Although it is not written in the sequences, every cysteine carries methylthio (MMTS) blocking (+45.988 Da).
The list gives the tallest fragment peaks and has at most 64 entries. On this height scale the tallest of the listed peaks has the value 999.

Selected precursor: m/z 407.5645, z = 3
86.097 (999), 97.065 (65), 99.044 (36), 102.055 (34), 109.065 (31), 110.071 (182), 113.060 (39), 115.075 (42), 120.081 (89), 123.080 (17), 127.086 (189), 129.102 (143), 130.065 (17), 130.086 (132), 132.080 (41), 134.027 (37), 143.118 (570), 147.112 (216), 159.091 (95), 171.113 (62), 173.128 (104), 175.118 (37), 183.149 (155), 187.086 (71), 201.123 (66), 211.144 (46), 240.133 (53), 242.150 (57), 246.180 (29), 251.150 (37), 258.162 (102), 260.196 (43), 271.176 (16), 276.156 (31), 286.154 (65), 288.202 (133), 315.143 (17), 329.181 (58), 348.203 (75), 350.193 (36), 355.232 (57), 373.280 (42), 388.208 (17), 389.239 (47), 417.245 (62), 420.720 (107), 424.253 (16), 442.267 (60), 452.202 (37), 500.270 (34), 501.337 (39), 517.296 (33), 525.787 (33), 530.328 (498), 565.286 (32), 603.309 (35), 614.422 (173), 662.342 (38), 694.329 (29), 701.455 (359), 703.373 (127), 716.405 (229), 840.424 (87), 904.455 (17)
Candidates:
#1 GLPLHWQLEK - 99%
PTMs: none
Chemical formula: C58H89N15O14
Calculated monoisotopic mass: 1219.6713 Da
Share of listed intensity explained: 53%
Cleavages seen: 7 of 9
Protein: Urea amidolyase (DUR1,2, P32528)
Protein positions: 504-513
Organism: Saccharomyces cerevisiae
Identified fragments: [(86.10, "imm(L/I)"), (143.12, "a_2"), (147.11, "y_1"), (110.07, "imm(H)"), (183.15, "LP-CO internal"), (129.10, "y_1-H2O"), (130.09, "y_1-NH3"), (703.37, "y_5"), (420.72, "y_6(2+)"), (159.09, "imm(W)"), (840.42, "y_6"), (348.20, "PLH internal"), (171.11, "b_2"), (242.15, "QL internal"), (389.24, "y_3"), (211.14, "LP internal"), (662.34, "PLHWQ internal"), (251.15, "LH internal"), (452.20, "HWQ internal"), (500.27, "y_4-NH3"), (102.06, "imm(E)"), (525.79, "y_8(2+)"), (517.30, "y_4"), (565.29, "LHWQ internal"), (276.16, "y_2"), (315.14, "WQ internal")]

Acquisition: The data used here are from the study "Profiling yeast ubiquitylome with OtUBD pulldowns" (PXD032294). In terms of species, the sample is from Saccharomyces cerevisiae. Conditions of this sample: material: whole cell lysate, affinity pulldown eluate; medium: YPD; time: mid-exponential phase. Proteolysis: trypsin. The spectra were recorded on Q Exactive.